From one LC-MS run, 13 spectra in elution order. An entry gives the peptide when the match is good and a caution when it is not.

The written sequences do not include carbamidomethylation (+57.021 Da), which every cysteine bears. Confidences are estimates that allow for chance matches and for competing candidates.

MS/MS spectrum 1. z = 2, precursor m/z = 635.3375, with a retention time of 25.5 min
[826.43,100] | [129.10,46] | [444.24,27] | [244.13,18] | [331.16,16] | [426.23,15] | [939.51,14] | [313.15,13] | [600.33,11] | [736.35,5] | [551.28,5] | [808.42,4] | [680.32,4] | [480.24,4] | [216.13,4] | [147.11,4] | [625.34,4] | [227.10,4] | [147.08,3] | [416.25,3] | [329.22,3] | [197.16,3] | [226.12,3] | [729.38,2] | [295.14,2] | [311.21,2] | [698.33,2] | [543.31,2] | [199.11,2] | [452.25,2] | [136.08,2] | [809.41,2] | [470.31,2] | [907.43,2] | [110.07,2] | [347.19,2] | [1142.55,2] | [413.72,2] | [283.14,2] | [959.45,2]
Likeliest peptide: DSKIPEGPVAEK (95%); alternatively DKSIPEGPVAEK (5%)
Two adjacent residues could be the other way round.
Precursor mass error: -0.6 ppm | Source protein: succinate dehydrogenase (sdhA, A0A0S3UKA6)
Peak annotations, assuming the first: 147.11 y1 | 347.19 y3 | 543.31 y5 | 600.33 y6 | 729.38 y7 | 826.43 y8 | 413.72 y8++ | 939.51 y9 | 331.16 b3 | 444.24 b4 | 129.10 y1-H2O | 808.42 y8-H2O | 809.41 y8-NH3 | 313.15 b3-H2O | 426.23 b4-H2O | 416.25 a4 | 199.11 int(PE-CO) | 216.13 int(SK) | 227.10 int(PE) | 311.21 int(SKI-H2O) | 329.22 int(SKI) | 480.24 int(PEGPV) | 551.28 int(PEGPVA)

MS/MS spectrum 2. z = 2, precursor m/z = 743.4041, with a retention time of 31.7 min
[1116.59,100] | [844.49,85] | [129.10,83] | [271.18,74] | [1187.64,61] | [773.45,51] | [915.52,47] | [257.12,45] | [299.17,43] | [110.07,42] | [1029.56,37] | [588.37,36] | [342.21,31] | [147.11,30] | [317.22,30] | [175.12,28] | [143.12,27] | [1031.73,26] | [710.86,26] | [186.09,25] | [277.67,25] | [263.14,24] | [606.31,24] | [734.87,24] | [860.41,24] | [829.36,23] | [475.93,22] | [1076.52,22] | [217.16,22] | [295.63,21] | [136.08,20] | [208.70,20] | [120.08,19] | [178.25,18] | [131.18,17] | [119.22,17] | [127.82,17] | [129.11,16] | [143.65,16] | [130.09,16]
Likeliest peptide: AGGIASNAAANASIVAK (99%)
Precursor mass error: -0.7 ppm | Source protein: DNA-directed RNA polymerase subunit beta' (rpoC, A0A2G9IHY2)
Peak annotations: 147.11 y1 | 317.22 y3 | 588.37 y6 | 773.45 y8 | 844.49 y9 | 915.52 y10 | 1029.56 y11 | 1116.59 y12 | 1187.64 y13 | 186.09 b3 | 299.17 b4 | 129.10 y1-H2O | 130.09 y1-NH3 | 271.18 a4 | 257.12 int(NAA)

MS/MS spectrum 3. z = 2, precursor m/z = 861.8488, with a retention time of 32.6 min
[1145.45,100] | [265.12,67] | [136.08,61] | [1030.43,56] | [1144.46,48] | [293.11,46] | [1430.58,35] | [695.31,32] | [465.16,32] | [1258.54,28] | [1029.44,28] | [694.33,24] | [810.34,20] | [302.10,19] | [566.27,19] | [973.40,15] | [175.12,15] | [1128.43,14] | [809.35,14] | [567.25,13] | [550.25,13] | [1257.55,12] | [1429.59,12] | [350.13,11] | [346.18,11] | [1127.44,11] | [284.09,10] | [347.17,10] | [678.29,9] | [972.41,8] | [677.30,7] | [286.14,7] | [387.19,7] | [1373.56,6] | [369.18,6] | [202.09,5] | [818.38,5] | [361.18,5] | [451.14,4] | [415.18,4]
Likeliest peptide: YEGDLDGYDQGYGN[Deamidated]R (85%); alternatively YEGDLDGYDQ[Deamidated]GYGNR (10%)
Same sequence; the site is what is uncertain.
Precursor mass error: +1.5 ppm
Peak annotations, assuming the first: 175.12 y1 | 347.17 y3 | 567.25 y5 | 695.31 y6 | 810.34 y7 | 973.40 y8 | 1030.43 y9 | 1145.45 y10 | 1258.54 y11 | 1373.56 y12 | 1430.58 y13 | 293.11 b2 | 350.13 b3 | 465.16 b4 | 678.29 y6-NH3 | 1127.44 y10-H2O | 1128.43 y10-NH3 | 265.12 a2 | 284.09 int(EGD-H2O) | 286.14 int(GDL) | 302.10 int(EGD) | 415.18 int(EGDL) | 451.14 int(DGYD) | 136.08 imm Y

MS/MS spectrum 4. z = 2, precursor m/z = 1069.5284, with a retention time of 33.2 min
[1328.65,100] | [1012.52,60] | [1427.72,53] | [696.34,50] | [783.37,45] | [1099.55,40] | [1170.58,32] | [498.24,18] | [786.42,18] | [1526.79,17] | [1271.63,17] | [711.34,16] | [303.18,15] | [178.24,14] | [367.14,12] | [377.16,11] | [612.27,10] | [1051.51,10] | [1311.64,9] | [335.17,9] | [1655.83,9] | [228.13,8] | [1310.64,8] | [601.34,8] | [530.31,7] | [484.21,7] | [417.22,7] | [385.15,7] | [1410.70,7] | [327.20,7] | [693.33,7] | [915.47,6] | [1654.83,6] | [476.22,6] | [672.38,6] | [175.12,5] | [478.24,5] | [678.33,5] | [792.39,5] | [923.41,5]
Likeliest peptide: SGSH[Oxidation]VQVVGTASPEGGAALNQR (70%)
Peak annotations: 175.12 y1 | 303.18 y2 | 417.22 y3 | 530.31 y4 | 601.34 y5 | 672.38 y6 | 786.42 y8 | 915.47 y9 | 1012.52 y10 | 1099.55 y11 | 1170.58 y12 | 1271.63 y13 | 1328.65 y14 | 1427.72 y15 | 1526.79 y16 | 385.15 b4 | 484.21 b5 | 612.27 b6 | 711.34 b7 | 1310.64 y14-H2O | 1311.64 y14-NH3 | 1410.70 y15-NH3 | 367.14 b4-H2O | 693.33 b7-H2O | 792.39 b8-H2O | 228.13 int(VQ) | 327.20 int(VQV)

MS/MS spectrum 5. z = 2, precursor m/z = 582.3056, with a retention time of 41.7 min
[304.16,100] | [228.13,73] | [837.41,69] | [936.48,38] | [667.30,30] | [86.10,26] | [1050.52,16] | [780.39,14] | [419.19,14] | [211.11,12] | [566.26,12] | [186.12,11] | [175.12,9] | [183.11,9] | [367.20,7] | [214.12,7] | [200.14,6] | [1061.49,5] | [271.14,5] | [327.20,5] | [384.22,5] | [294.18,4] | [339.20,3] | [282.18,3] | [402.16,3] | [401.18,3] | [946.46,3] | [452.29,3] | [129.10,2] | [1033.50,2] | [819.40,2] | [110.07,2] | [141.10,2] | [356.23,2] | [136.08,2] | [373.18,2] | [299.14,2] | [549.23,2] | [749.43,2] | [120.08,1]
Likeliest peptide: INVGLTFN[Deamidated]ER (99%)
Precursor mass error: -1.4 ppm
Peak annotations: 175.12 y1 | 304.16 y2 | 419.19 y3 | 566.26 y4 | 667.30 y5 | 780.39 y6 | 837.41 y7 | 936.48 y8 | 1050.52 y9 | 228.13 b2 | 327.20 b3 | 384.22 b4 | 401.18 y3-H2O | 402.16 y3-NH3 | 549.23 y4-NH3 | 819.40 y7-H2O | 1033.50 y9-NH3 | 211.11 b2-NH3 | 367.20 b4-NH3 | 200.14 a2 | 356.23 a4 | 186.12 int(NV-CO) | 214.12 int(NV) | 271.14 int(NVG) | 86.10 imm L/I | 120.08 imm F

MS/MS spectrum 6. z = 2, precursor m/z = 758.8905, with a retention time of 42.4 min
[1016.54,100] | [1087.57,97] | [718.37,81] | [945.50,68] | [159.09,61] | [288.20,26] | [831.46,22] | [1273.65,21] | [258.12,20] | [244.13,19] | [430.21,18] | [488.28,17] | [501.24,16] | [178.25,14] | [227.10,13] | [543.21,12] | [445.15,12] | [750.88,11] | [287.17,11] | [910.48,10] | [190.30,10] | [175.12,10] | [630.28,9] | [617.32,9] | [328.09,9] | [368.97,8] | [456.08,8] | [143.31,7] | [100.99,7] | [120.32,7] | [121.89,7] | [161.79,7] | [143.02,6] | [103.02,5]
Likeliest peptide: SGVWAANITEAEIR (99%)
Precursor mass error: -1.1 ppm
Peak annotations: 175.12 y1 | 288.20 y2 | 488.28 y4 | 617.32 y5 | 718.37 y6 | 831.46 y7 | 945.50 y8 | 1016.54 y9 | 1087.57 y10 | 1273.65 y11 | 244.13 b3 | 430.21 b4 | 501.24 b5 | 258.12 int(WA) | 159.09 imm W

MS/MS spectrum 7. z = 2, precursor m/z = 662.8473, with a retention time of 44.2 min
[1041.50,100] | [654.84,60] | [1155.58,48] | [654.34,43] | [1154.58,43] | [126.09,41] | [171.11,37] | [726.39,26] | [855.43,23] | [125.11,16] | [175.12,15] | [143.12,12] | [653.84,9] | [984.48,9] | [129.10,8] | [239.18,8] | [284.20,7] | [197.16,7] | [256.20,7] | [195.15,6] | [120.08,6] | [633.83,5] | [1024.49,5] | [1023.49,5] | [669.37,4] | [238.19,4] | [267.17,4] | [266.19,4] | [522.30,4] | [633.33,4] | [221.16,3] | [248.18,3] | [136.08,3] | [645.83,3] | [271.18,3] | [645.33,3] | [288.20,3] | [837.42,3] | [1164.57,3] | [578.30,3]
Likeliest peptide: [Acetyl]-KLGEEGFSFLR (90%)
Precursor mass error: -1.7 ppm
Peak annotations: 175.12 y1 | 288.20 y2 | 522.30 y4 | 669.37 y5 | 726.39 y6 | 855.43 y7 | 984.48 y8 | 1041.50 y9 | 1154.58 y10 | 171.11 b1 | 284.20 b2 | 271.18 y2-NH3 | 837.42 y7-H2O | 1023.49 y9-H2O | 266.19 b2-H2O | 267.17 b2-NH3 | 143.12 a1 | 256.20 a2 | 653.84 prec-H2O++ | 654.34 prec-NH3++ | 120.08 imm F | 654.84 prec-NH3++ iso1 | 1024.49 y9-H2O iso1 | 1155.58 y10 iso1

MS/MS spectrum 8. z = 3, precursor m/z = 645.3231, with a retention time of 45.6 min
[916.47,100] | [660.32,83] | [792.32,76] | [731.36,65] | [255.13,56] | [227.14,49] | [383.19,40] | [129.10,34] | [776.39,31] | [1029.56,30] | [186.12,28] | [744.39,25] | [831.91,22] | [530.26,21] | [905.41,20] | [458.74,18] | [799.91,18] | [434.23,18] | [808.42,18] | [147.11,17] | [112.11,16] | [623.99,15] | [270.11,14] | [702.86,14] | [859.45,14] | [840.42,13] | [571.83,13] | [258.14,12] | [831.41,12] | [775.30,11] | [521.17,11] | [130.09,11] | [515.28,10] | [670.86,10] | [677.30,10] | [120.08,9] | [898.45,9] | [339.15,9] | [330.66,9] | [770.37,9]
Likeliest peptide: [Delta:H(2)C(2)]-LDQFM[Oxidation]DLIGKAPESAEK (90%)
Precursor mass error: -1.5 ppm
Peak annotations: 147.11 y1 | 434.23 y4 | 660.32 y6 | 330.66 y6++ | 731.36 y7 | 859.45 y8 | 916.47 y9 | 458.74 y9++ | 1029.56 y10 | 515.28 y10++ | 571.83 y11++ | 702.86 y13++ | 776.39 y14++ | 840.42 y15++ | 255.13 b2 | 383.19 b3 | 530.26 b4 | 677.30 b5 | 792.32 b6 | 905.41 b7 | 129.10 y1-H2O | 130.09 y1-NH3 | 258.14 y2-H2O | 670.86 y13-CH4SO++ | 744.39 y14-CH4SO++ | 808.42 y15-CH4SO++ | 831.41 y15-H2O++ | 831.91 y15-NH3++ | 775.30 b6-NH3 | 112.11 a1 | 227.14 a2 | 623.99 prec-CH4SO+++ | 186.12 int(GK) | 120.08 imm F

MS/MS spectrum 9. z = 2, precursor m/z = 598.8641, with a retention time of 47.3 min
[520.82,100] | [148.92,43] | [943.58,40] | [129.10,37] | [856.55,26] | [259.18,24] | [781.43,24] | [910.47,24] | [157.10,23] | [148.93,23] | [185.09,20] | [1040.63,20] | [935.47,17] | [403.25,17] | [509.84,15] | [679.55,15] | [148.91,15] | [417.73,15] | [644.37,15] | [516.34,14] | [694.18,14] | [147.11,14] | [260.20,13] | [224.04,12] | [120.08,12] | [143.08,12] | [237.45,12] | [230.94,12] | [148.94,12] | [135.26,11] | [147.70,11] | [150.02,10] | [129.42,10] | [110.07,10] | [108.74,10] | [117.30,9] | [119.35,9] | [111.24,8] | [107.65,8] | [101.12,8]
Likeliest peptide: GVPSINLIE[Methyl]IK (90%)
Precursor mass error: -3.3 ppm
Peak annotations: 147.11 y1 | 260.20 y2 | 403.25 y3 | 516.34 y4 | 856.55 y7 | 943.58 y8 | 1040.63 y9 | 520.82 y9++ | 157.10 b2 | 129.10 a2 | 185.09 int(PS)

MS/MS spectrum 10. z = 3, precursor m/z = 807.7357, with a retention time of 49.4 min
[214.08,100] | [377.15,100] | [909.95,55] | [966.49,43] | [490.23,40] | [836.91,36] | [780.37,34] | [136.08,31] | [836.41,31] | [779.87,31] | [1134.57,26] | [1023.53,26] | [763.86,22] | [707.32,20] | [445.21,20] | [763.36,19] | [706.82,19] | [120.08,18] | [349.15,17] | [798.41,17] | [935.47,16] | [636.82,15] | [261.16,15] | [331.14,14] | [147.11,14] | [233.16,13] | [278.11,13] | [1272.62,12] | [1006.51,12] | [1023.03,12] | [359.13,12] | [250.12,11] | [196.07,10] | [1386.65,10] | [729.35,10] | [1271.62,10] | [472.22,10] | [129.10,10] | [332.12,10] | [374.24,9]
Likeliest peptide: [Acetyl]-GNYLLFLTADHGAAHNYNFLK (75%)
Peak annotations: 147.11 y1 | 261.16 y4++ | 798.41 y6 | 935.47 y7 | 1006.51 y8 | 1134.57 y10 | 1271.62 y11 | 1386.65 y12 | 729.35 y13++ | 779.87 y14++ | 836.41 y15++ | 909.95 y16++ | 966.49 y17++ | 1023.03 y18++ | 214.08 b2 | 377.15 b3 | 490.23 b4 | 129.10 y1-H2O | 196.07 b2-H2O | 359.13 b3-H2O | 472.22 b4-H2O | 349.15 a3 | 250.12 int(NY-CO) | 278.11 int(NY) | 374.24 int(LLF) | 120.08 imm F | 136.08 imm Y | 780.37 y14++ iso1 | 836.91 y15++ iso1 | 1023.53 y18++ iso1 | 1272.62 y11 iso1

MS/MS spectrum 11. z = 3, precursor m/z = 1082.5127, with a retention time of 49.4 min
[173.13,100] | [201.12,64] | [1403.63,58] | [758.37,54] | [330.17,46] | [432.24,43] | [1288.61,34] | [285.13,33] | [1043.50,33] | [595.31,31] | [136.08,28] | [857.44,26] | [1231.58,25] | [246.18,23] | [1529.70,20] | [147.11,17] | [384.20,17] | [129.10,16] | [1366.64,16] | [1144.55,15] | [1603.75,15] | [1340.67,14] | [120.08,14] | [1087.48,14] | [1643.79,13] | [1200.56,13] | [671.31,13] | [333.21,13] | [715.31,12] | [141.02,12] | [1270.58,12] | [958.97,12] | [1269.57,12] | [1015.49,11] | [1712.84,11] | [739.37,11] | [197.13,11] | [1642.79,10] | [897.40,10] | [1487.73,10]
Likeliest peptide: TVEIDGTVLHEGDYLSLN[Deamidated]GSTGEVYYGEVK (99%)
Precursor mass error: -4.2 ppm
Peak annotations: 147.11 y1 | 246.18 y2 | 432.24 y4 | 595.31 y5 | 758.37 y6 | 857.44 y7 | 1043.50 y9 | 1144.55 y10 | 1231.58 y11 | 1288.61 y12 | 1403.63 y13 | 1603.75 y15 | 201.12 b2 | 330.17 b3 | 1366.64 b13 | 1529.70 b14 | 1642.79 b15 | 129.10 y1-H2O | 173.13 a2 | 136.08 imm Y | 1643.79 b15 iso1

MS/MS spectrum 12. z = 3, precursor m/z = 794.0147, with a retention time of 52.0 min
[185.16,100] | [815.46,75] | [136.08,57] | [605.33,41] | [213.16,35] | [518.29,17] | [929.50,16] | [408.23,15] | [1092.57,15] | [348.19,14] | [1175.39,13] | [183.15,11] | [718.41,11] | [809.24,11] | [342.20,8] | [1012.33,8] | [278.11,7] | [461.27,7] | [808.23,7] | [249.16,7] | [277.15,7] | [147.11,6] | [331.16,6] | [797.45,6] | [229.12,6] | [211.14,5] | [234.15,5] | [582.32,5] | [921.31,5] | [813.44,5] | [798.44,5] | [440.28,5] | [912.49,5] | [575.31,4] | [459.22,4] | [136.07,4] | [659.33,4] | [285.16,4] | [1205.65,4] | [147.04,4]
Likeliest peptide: IVEGDDGCLYIYNPLSGLNSK with an iron(III) ion in place of three protons (+52.911 Da) (unlocalised) (90%)
Peak annotations: 147.11 y1 | 234.15 y2 | 348.19 y3 | 461.27 y4 | 518.29 y5 | 605.33 y6 | 718.41 y7 | 815.46 y8 | 408.23 y8++ | 929.50 y9 | 1092.57 y10 | 1205.65 y11 | 213.16 b2 | 342.20 b3 | 1012.33 b9 | 1175.39 b10 | 331.16 y3-NH3 | 797.45 y8-H2O | 798.44 y8-NH3 | 912.49 y9-NH3 | 185.16 a2 | 183.15 int(PL-CO) | 211.14 int(PL) | 229.12 int(VE) | 249.16 int(LY-CO) | 277.15 int(LY) | 278.11 int(YN) | 285.16 int(GLN) | 582.32 int(PLSGLN) | 136.08 imm Y

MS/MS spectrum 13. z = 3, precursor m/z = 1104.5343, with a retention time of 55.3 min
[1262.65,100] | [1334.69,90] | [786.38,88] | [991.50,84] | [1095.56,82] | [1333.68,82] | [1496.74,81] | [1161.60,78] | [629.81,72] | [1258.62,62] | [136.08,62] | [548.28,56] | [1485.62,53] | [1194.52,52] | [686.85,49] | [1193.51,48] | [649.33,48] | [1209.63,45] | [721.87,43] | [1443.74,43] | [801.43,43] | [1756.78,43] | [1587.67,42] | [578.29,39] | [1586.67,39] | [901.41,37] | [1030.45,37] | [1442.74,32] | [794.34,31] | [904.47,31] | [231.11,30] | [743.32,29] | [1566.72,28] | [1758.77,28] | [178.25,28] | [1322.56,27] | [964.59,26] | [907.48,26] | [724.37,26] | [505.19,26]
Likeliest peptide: [Delta:H(2)C(2)]-FGVSLGHTVGNYLALGLTYEYEDHASTNTR (50%)
Peak annotations: 578.29 y5 | 649.33 y6 | 786.38 y7 | 901.41 y8 | 1030.45 y9 | 1193.51 y10 | 1322.56 y11 | 1485.62 y12 | 743.32 y12++ | 1586.67 y13 | 1756.78 y15 | 231.11 b2 | 724.37 b7 | 1095.56 b11 | 548.28 b11++ | 1258.62 b12 | 629.81 b12++ | 1442.74 b14 | 721.87 b14++ | 136.08 imm Y | 1194.52 y10 iso1 | 1443.74 b14 iso1 | 1587.67 y13 iso1

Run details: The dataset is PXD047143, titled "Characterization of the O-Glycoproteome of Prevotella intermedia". Source species: Prevotella intermedia ATCC 25611 = DSM 20706. The sample: strain: ATCC 25611. The protease used was trypsin. Which instrument? Orbitrap Fusion Lumos.